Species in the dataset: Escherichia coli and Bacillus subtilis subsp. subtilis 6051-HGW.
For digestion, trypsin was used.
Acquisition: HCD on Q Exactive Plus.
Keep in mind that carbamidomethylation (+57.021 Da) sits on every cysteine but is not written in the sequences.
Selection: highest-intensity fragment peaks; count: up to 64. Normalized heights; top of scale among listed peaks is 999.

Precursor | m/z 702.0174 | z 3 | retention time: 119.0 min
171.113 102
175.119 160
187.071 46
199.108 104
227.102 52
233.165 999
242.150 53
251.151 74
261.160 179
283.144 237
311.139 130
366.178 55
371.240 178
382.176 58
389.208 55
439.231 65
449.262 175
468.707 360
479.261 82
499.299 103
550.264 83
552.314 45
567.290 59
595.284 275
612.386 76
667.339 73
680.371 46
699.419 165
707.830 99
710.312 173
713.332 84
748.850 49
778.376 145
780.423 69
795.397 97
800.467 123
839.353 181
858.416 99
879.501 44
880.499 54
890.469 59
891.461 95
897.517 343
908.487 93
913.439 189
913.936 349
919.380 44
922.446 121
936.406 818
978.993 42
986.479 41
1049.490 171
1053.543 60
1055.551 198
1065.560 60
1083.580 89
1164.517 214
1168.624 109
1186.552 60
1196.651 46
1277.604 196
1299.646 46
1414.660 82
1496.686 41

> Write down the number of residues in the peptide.
Its length is 17 residues.

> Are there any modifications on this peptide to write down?
No.

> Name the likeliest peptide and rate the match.
FIQSTLHLDIPEDYQER
Probability correct: 99%
Alternatives: n/a

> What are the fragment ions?
y1: 175.12
y4: 595.28
y5: 710.31
y6: 839.35
y7: 936.41
y7 2+: 468.71
y8: 1049.49
y9: 1164.52
y10: 1277.60
y11: 1414.66
y11 2+: 707.83
y14 2+: 858.42
y15 2+: 922.45
y16 2+: 978.99
b2: 261.16
b9: 1055.55
y7-NH3: 919.38
y15-H2O 2+: 913.44
y15-NH3 2+: 913.94
a2: 233.17
PE-CO internal: 199.11
PE internal: 227.10
IQ internal: 242.15
LH internal: 251.15
HLD internal: 366.18
STLH internal: 439.23
LHLD internal: 479.26